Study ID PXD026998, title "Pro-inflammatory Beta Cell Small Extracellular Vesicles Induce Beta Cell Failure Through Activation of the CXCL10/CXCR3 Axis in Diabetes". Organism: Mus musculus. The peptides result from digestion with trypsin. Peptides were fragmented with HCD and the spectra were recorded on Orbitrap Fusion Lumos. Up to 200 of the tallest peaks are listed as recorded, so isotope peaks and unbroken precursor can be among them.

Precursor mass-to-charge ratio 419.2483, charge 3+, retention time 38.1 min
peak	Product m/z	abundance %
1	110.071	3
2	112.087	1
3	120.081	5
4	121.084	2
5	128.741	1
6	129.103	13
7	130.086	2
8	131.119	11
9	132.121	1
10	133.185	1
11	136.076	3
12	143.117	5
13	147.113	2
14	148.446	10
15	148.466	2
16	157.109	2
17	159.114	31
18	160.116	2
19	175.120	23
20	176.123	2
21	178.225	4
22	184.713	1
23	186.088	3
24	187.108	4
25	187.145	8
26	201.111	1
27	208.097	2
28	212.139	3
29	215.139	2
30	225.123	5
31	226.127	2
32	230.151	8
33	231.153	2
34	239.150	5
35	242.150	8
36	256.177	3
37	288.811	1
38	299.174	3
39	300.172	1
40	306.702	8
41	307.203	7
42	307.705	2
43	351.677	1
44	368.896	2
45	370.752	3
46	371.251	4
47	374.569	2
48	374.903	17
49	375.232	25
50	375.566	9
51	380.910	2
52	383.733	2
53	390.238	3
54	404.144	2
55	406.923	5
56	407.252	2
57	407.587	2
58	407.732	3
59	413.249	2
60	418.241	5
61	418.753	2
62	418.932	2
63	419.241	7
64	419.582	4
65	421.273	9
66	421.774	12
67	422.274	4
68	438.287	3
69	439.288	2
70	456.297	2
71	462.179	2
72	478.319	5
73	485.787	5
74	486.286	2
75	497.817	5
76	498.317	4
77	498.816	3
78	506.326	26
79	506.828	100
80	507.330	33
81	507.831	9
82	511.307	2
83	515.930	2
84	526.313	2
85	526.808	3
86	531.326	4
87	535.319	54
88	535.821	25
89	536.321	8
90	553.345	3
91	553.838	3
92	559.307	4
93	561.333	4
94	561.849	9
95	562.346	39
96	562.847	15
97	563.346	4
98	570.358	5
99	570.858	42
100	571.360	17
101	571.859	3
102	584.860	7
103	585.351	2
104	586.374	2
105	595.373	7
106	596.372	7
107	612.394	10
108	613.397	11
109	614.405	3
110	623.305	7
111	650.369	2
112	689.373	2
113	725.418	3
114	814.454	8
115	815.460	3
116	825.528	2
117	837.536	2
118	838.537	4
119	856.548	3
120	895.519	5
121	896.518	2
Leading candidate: SVVRPWIKDR
Match probability: 99%
Mods: none | Elemental formula: C57H94N18O14 | Calculated mass: 1254.7197 Da | Mass error: +2.7 ppm | Cleavages seen: 6 of 9 | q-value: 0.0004 | Protein match: Histidine ammonia-lyase (Hal, P35492) | Taxon: Mus musculus | Precursor neutral mass: 1254.723 Da
Matched peaks: 112.087 -> imm R-NH3; 157.109 -> y1-H2O; 159.114 -> a2; 160.116 -> a2 isotope; 175.120 -> y1; 176.123 -> y1 isotope; 187.108 -> b2; 201.111 -> y3-NH3^2+; 390.238 -> y9^3+; 407.732 -> y6^2+; 413.249 -> precursor-H2O^3+; 485.787 -> y7^2+; 486.286 -> y7^2+ isotope; 526.313 -> y8-H2O^2+; 526.808 -> y8-NH3^2+; 531.326 -> y4; 535.319 -> y8^2+; 535.821 -> y8^2+ isotope; 536.321 -> y8^2+ 2nd isotope; 584.860 -> y9^2+; 725.418 -> b6; 814.454 -> y6; 815.460 -> y6 isotope